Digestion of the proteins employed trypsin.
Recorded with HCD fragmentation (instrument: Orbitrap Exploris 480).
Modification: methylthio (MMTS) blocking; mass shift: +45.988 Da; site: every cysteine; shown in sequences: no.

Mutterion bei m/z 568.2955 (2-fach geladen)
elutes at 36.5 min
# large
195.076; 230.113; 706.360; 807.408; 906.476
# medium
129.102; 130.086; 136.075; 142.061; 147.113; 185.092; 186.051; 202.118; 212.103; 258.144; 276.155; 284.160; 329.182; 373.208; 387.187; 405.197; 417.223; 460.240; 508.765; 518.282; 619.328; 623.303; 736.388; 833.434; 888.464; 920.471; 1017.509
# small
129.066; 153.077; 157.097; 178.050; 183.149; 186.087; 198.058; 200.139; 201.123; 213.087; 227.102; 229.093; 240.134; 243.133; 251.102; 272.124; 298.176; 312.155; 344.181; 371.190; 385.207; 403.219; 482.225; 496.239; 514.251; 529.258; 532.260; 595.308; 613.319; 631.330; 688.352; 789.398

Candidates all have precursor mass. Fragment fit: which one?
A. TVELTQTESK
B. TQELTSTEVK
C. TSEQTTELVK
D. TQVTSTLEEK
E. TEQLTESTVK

Answer: D

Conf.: 99%
What each peak is:
* 147.11 = y1
* 276.16 = y2
* 405.20 = y3
* 518.28 = y4
* 619.33 = y5
* 706.36 = y6
* 807.41 = y7
* 906.48 = y8
* 230.11 = b2
* 329.18 = b3
* 129.10 = y1-H2O
* 130.09 = y1-NH3
* 258.14 = y2-H2O
* 387.19 = y3-H2O
* 688.35 = y6-H2O
* 789.40 = y7-H2O
* 888.46 = y8-H2O
* 1017.51 = y9-NH3
* 508.77 = y9-H2O 2+
* 212.10 = b2-H2O
* 213.09 = b2-NH3
* 312.16 = b3-NH3
* 202.12 = a2
* 201.12 = int VT
* 243.13 = int LE
* 344.18 = int TLE
* 403.22 = int TSTL